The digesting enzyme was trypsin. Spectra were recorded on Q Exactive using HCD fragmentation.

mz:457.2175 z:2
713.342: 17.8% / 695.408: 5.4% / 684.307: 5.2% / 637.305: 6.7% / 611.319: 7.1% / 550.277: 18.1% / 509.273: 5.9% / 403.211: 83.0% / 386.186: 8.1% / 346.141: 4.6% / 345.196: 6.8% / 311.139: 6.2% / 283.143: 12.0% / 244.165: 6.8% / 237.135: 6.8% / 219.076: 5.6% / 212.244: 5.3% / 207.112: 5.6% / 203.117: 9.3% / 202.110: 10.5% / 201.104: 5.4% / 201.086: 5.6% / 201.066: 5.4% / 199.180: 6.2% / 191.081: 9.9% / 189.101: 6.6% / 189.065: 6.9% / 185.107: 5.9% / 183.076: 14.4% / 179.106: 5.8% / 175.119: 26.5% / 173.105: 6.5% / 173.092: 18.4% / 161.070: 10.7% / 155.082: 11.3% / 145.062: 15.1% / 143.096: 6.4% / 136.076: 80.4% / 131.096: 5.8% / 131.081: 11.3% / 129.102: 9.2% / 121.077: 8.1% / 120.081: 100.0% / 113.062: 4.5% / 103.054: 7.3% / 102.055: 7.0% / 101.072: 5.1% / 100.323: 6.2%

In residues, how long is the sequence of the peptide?
Residues: 7.

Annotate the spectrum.
y1	175.119
y3	403.211
y4	550.277
y5	713.342
b2	201.086
y3-NH3	386.186
b2-H2O	183.076
b3-H2O	346.141
a1	102.055
a2	173.092
internal YF-CO	283.143
internal YF	311.139
F immonium	120.081
Y immonium	136.076

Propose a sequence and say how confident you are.
EAYFPMR
ID confidence: very likely, 95%

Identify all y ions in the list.
y1, y3, y4 and y5.

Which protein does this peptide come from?
60S ribosomal protein L35 (LOC112280881, A9SPV0), residues 111 to 117 (other genes whose proteins hold it: 2).

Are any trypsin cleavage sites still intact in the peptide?
There are none.